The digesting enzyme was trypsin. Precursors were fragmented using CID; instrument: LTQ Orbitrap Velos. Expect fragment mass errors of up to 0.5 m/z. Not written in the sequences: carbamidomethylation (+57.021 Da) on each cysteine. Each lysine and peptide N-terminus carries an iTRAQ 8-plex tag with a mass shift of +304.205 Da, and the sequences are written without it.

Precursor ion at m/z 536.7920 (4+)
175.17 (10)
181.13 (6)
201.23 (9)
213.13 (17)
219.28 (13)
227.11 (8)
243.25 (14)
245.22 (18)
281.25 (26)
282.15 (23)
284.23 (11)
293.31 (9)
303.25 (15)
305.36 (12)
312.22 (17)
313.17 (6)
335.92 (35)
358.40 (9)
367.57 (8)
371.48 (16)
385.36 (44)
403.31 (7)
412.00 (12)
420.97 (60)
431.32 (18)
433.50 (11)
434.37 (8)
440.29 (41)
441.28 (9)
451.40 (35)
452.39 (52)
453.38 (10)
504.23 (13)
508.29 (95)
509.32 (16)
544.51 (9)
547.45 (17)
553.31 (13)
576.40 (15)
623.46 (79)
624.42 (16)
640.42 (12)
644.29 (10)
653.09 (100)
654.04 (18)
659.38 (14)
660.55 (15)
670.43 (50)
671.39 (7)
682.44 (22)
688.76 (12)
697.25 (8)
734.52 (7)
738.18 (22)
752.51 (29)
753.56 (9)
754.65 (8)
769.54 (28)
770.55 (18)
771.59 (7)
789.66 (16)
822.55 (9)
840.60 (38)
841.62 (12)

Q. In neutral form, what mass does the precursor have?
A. The expression (m/z − 1.00728) × 4 evaluates to 2143.139 Da.

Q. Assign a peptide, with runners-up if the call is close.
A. FAM[+15.9949]VAPDVQIEDGK [very strong]

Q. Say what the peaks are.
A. b3^2 at 335.92, b5^2 at 420.97, y1 at 451.40, b1 at 452.39, b1 iso1 at 453.38, y2 at 508.29, y2 iso1 at 509.32, b8^2 at 576.40, y3 at 623.46, y3 iso1 at 624.42, b9^2 at 640.42, y9^2 at 653.09, b3 at 670.43, b3 iso1 at 671.39, y10^2 at 688.76, b10^2 at 697.25, y4-18 at 734.52, y11^2 at 738.18, y4 at 752.51, y4 iso1 at 753.56, b4 at 769.54, b4 iso1 at 770.55, b5-18 at 822.55, b5 at 840.60, b5 iso1 at 841.62

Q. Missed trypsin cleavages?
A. Zero missed sites.

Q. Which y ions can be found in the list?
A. y1, y2, y3, y4, y9, y10 and y11.

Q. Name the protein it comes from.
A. SUMO-activating enzyme subunit 2 (Uba2, B1WC32, Rattus norvegicus), residues 472 to 485.

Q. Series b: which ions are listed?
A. b1, b3, b4, b5, b8, b9 and b10.